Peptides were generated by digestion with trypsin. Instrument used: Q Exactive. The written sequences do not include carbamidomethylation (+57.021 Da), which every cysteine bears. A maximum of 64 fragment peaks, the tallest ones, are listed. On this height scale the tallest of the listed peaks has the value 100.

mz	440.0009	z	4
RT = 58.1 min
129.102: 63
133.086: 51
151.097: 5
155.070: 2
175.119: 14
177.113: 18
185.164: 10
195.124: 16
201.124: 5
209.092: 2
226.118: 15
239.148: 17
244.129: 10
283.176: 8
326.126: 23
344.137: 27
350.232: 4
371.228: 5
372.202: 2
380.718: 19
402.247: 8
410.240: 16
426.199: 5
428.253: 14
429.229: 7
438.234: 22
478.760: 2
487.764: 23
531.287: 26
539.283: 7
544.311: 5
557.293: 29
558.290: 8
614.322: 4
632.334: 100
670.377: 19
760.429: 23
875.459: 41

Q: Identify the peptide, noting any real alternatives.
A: GEKIELLVDKTENLR
How sure: 0.99
Other candidates: nothing close

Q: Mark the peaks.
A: 175.119 y1; 244.129 DK internal; 371.228 EKI internal; 372.202 y6-NH3^2+; 380.718 y6^2+; 402.247 y3; 410.240 b4-H2O; 428.253 b4; 429.229 y7-H2O^2+; 438.234 y7^2+; 478.760 y8-H2O^2+; 487.764 y8^2+; 531.287 y4; 539.283 b5-H2O; 544.311 y9^2+; 557.293 b5; 614.322 y5-H2O; 632.334 y5; 670.377 b6; 760.429 y6; 875.459 y7

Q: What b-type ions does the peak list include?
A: b4, b5 and b6.

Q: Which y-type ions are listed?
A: y1, y3, y4, y5, y6, y7, y8 and y9.

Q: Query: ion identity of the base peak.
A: That's y5 at m/z 632.334, in other words the last 5 residues (TENLR), charge 1+.